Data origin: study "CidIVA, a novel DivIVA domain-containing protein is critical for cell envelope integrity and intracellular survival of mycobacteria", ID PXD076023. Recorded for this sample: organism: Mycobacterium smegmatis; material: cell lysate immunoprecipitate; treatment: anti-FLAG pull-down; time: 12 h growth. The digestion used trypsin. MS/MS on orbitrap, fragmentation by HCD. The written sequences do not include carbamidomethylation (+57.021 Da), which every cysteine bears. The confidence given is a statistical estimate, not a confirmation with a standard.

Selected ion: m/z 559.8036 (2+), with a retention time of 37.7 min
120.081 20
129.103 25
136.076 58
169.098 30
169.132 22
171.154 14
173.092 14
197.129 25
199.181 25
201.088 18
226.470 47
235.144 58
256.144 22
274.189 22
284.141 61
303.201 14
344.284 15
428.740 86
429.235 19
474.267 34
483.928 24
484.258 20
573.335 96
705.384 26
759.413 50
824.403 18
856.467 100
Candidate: VYPWVAEVR
Conf.: confident, 99%
PTMs: none | Share of listed intensity explained: 64% | Backbone bonds with an ion: 5 of 8 | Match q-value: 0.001 | Measured neutral mass: 1117.593 Da | Residues whose order the peaks leave open: V1-Y2, A6-E7, V8-R9
Assigned peaks: 136.076 = immonium Y; 173.092 = AE-CO internal; 201.088 = AE internal; 235.144 = a2; 256.144 = PW-CO internal; 274.189 = y2; 284.141 = PW internal; 428.740 = y7++; 474.267 = y4; 573.335 = y5; 759.413 = y6; 856.467 = y7